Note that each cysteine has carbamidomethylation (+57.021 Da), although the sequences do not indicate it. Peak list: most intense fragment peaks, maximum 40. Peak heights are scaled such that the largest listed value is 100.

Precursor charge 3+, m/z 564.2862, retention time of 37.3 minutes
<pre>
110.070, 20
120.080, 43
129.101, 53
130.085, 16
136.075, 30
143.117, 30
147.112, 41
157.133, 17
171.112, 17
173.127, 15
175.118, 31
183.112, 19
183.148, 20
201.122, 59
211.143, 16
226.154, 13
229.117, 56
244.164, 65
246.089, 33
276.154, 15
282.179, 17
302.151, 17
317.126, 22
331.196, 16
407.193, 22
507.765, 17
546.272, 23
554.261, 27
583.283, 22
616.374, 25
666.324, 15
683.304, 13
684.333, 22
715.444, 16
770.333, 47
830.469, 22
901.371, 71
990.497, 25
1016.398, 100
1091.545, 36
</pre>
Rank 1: MNALGITCDVAELKR 0.90
Mods: only the fixed ones
Molecular formula: C70H123N21O23S2
Monoisotopic mass: 1689.8542 Da
Explained intensity: 23%
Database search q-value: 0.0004
Measured neutral mass: 1689.837 Da
Ion assignments: y1 +R = 175.118; y5 = 616.374; y6 +V = 715.444; y7 +D = 830.469; y8 +C = 990.497; y9 +T = 1091.545; y9++ = 546.272; b2 +MN = 246.089; b3 +A = 317.126; b6-NH3 = 583.283; b7-NH3 = 684.333
Another precursor seems to contribute: IDMSEFMEK (2+), giving y1 = 147.112; b2 = 229.117; y2 = 276.154; y3 = 407.193; y4 = 554.261; y5 = 683.304; y6 = 770.333; y7 = 901.371; y8 = 1016.398

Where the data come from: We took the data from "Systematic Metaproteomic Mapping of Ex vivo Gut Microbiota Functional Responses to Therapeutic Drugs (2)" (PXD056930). Recorded for this sample: organism: human gut metagenome; material: feces (ex vivo cultured gut microbiota). The digest was prepared with trypsin. Precursors were fragmented using HCD; instrument: Orbitrap Exploris 480.